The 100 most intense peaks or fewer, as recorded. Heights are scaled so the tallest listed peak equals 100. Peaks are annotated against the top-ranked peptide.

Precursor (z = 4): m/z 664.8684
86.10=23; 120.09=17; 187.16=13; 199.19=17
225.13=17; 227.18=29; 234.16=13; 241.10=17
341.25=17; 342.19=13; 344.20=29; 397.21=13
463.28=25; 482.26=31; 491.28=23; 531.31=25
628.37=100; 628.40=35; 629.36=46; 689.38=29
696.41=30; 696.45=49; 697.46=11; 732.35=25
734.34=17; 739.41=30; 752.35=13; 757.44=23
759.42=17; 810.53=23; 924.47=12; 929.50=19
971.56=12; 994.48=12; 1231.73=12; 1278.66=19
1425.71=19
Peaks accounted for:
mz,ion
531.31,y5
628.37,y6
971.56,y9
1278.66,y11
1425.71,y12
924.47,y16²⁺
227.18,b2
1231.73,b12
739.41,y7-H2O
344.20,int PVF
482.26,int PPSLS
752.35,int PVFFC[Carbamidomethyl]T
Potential peptides:
1. LLLAGVEIPEPVFFC[Carbamidomethyl]TIEPPSLSK, 0.90
Elemental formula: C125H198N26O35S; Calculated mass: 2655.4234 Da; Matched intensity: 38%; Cleavages seen: 7 of 23; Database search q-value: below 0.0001; From protein: Ribosome-releasing factor 2, mitochondrial (GFM2, Q969S9); Location: 478-501; Neutral mass: 2655.444 Da; Order taken from the database: L3-I8, P9-V12, F14-C15, T16-E18, P20-K24

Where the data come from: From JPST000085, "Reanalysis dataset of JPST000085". This sample is of Homo sapiens origin. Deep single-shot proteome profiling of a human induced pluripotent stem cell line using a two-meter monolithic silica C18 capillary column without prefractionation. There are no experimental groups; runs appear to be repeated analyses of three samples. Enzymatic digestion was performed using trypsin. Instrument = TripleTOF 5600.